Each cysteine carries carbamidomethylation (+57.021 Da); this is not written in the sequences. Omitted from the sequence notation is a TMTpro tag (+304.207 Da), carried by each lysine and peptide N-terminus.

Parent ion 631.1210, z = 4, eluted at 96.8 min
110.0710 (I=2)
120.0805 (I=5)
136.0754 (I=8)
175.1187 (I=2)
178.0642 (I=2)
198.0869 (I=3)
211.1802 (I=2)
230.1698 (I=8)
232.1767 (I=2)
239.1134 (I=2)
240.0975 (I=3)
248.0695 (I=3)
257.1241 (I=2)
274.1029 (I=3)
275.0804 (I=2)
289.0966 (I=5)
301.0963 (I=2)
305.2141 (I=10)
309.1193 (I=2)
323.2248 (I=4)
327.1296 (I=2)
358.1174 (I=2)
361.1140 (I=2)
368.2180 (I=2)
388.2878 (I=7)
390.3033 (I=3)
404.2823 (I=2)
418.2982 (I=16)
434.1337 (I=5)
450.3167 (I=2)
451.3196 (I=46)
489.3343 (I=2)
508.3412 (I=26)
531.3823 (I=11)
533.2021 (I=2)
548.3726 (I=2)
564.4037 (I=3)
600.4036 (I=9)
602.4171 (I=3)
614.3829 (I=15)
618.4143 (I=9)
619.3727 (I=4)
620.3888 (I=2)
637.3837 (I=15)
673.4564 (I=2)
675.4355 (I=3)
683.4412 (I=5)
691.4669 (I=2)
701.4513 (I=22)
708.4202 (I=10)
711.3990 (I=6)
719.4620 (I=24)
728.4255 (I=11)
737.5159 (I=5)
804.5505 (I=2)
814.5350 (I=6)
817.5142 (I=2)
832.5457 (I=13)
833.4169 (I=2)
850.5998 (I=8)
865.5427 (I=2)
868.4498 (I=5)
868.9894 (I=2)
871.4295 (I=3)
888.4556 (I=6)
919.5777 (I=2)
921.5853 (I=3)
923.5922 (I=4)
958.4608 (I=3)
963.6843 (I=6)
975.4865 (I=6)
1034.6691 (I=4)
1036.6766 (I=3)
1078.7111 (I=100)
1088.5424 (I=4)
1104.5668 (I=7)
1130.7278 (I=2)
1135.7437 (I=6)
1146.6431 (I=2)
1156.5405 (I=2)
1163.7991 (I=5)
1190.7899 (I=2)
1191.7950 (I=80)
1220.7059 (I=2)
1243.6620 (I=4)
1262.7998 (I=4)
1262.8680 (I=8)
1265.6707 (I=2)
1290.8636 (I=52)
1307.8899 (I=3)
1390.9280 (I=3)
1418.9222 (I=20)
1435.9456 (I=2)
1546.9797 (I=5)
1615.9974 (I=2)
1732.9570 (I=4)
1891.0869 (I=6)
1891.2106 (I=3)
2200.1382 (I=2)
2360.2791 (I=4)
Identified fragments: 451.3196 (y1+ +K), 614.3829 (y2+ +Y), 728.4255 (y3+ +N), 888.4556 (y4+ +C), 975.4865 (y5+ +S), 737.5159 (b1+ +K), 850.5998 (b2+ +L), 963.6843 (b3+ +L), 1078.7111 (b4+ +D), 1191.7950 (b5+ +L), 1290.8636 (b6+ +V), 1418.9222 (b7+ +Q), 1546.9797 (b8+ +Q), 817.5142 (b9++ +S), 711.3990 (y3-NH3+), 871.4295 (y4-NH3+), 958.4608 (y5-NH3+), 701.4513 (b7-NH3++), 1615.9974 (b9-H2O+), 1163.7991 (a5+), 1262.8680 (a6+), 1390.9280 (a7+), 248.0695 (int SC), 257.1241 (int QQ), 275.0804 (int CN), 136.0754 (imm Y), 305.2141 (tag ion)
Putative peptide: KLLDLVQQSCNYK
ID confidence: almost certain, 99%
Not ruled out: none close
Modified residues: only the fixed ones; Formula: C94[13C]21H192N22[15N]6O31S; Monoisotopic mass: 2520.4556 Da; Matched intensity: 57%; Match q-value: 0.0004; Protein: NHP2-like protein 1 (Snu13, Q9D0T1); Location: 21-33; Organism: Mus musculus; Residues whose order the peaks leave open: none

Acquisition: The sample derives from Mus musculus. Sample conditions: material: chondrocytes; extract: total protein (unenriched); fraction: 01. Digestion: trypsin. The instrument in this experiment was Orbitrap Fusion Lumos.